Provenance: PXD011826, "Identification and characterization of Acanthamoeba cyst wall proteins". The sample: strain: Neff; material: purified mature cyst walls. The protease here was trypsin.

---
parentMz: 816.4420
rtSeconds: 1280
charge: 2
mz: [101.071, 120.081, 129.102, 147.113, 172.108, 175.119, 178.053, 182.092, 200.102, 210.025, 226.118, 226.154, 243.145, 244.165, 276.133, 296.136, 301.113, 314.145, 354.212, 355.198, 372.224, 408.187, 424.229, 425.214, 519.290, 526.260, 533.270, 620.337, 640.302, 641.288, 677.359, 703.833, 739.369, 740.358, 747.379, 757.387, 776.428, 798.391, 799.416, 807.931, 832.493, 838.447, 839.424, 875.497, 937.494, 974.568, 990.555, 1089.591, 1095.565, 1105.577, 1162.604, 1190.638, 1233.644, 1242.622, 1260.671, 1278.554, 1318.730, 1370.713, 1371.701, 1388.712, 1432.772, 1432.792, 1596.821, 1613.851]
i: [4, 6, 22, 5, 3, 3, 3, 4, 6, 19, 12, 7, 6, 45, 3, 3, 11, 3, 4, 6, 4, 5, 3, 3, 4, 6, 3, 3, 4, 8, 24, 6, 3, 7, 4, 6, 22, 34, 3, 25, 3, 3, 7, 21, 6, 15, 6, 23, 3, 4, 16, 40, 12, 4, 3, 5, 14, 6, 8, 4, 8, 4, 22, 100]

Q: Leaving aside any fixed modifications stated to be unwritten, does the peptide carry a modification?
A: No reportable modification.

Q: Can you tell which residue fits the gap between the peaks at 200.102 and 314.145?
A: The observed gap, 114.043, agrees with the residue mass of asparagine (N), 114.043.

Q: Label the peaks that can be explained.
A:
a1	101.071
imm(F)	120.081
y1-H2O	129.102
y1	147.113
a2	172.108
b2-H2O	182.092
b2	200.102
int QP	226.118
y2-H2O	226.154
int NK	243.145
y2	244.165
int FQ	276.133
b3-H2O	296.136
b3	314.145
y3-H2O	354.212
y3-NH3	355.198
y3	372.224
b4-H2O	424.229
b4-NH3	425.214
y4	519.290
b5-NH3	526.260
y5	620.337
b6-H2O	640.302
b6-NH3	641.288
y6	677.359
b7-H2O	739.369
b7-NH3	740.358
b7	757.387
y7	776.428
precursor-NH3^2	807.931
b8-H2O	838.447
b8-NH3	839.424
y8	875.497
y9	974.568
y10	1089.591
y11	1190.638
y12	1318.730
b13-H2O	1370.713
b13	1388.712
y13	1432.772

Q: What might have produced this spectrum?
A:
* QANKTDVVVGTFQPK, very strong, 99%
Probably co-isolated: ANDVAGDGTTTATVLAR (2+), giving y1 175.119, b3 301.113, y10 990.555, y11 1105.577, y12 1162.604, y13 1233.644